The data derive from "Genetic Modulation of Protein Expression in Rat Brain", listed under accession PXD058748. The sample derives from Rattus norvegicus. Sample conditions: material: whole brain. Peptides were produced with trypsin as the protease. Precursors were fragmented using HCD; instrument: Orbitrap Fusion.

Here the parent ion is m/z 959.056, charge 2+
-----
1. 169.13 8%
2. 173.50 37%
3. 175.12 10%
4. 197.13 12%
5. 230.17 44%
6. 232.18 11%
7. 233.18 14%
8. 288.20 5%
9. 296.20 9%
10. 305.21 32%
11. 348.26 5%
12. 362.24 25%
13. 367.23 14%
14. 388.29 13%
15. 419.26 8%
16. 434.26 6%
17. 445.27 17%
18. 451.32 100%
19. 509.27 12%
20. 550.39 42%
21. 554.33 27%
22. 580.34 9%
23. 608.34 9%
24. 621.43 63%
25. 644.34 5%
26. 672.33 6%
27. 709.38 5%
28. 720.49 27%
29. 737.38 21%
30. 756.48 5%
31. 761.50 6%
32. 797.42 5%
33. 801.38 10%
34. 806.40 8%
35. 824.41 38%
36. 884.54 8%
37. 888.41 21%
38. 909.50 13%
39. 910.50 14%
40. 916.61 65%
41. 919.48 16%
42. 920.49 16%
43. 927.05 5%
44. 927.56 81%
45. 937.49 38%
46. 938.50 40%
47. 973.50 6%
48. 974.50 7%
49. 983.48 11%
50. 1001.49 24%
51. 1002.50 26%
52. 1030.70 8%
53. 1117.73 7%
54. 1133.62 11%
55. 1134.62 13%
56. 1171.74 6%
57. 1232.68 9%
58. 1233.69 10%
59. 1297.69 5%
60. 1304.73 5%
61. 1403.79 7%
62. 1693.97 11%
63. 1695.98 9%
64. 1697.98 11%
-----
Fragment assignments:
451.32  y1+
550.39  y2+
621.43  y3+
720.49  y4+
916.61  y6+
362.24  b1+
509.27  b2+
672.33  b3+
801.38  b4+
888.41  b5+
1001.49  b6+
445.27  b2-CH4SO+
608.34  b3-CH4SO+
737.38  b4-CH4SO+
824.41  b5-CH4SO+
937.49  b6-CH4SO+
983.48  b6-H2O+
1133.62  b8-CH4SO+
1232.68  b9-CH4SO+
644.34  a3+
973.50  a6+
927.05  parent-CH4SO++
296.20  int(PVV)
367.23  int(PVVA)
305.21  cleaved tag
938.50  b6-CH4SO+ M+1
974.50  a6+ M+1
1002.50  b6+ M+1
1134.62  b8-CH4SO+ M+1
1233.69  b9-CH4SO+ M+1
Proposed peptides:
#1 [TMTpro]-GM[Oxidation]YESLPVVAVK[TMTpro] (0.99)
Chemical formula: C75[13C]14H147N15[15N]4O24S
Theoretical neutral mass: 1916.0938 Da
Matched intensity: 61%
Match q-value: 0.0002